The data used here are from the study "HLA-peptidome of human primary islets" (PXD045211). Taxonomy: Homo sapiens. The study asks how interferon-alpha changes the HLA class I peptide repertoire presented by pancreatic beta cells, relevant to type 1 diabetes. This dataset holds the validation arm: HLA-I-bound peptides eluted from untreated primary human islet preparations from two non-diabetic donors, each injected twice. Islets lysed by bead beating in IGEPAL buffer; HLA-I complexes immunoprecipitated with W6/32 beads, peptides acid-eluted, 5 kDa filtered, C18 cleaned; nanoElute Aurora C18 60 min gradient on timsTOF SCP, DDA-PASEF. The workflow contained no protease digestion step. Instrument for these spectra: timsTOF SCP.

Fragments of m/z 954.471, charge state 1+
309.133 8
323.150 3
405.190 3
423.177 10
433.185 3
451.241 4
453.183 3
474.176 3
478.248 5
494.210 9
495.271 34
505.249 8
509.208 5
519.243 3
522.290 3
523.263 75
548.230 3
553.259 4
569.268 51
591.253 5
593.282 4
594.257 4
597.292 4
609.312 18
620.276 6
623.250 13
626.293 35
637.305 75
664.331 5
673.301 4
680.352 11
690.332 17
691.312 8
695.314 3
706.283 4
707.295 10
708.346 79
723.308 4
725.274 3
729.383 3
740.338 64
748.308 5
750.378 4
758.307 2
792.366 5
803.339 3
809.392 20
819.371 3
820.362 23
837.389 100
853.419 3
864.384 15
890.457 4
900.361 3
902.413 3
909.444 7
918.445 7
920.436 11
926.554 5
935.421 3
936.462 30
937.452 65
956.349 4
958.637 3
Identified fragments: 569.27 is y5; 626.29 is y6; 740.34 is y7; 853.42 is y8; 523.26 is b5; 637.31 is b6; 708.35 is b7; 837.39 is b8; 723.31 is y7-NH3; 505.25 is b5-H2O; 620.28 is b6-NH3; 690.33 is b7-H2O; 691.31 is b7-NH3; 819.37 is b8-H2O; 820.36 is b8-NH3; 495.27 is a5; 609.31 is a6; 680.35 is a7; 809.39 is a8; 936.46 is precursor-H2O; 937.45 is precursor-NH3; 309.13 is int NGH; 323.15 is int HNA; 423.18 is int NGHN
Proposed sequence: TINGHNAEV (prob. 99%)
Mods: none | Molecular formula: C39H63N13O15 | Monoisotopic mass: 953.4567 Da | Protein match: Heterogeneous nuclear ribonucleoproteins A2/B1 (HNRNPA2B1, P22626) | Residues: 176-184 | Organism: Homo sapiens | Order not shown by the fragments: none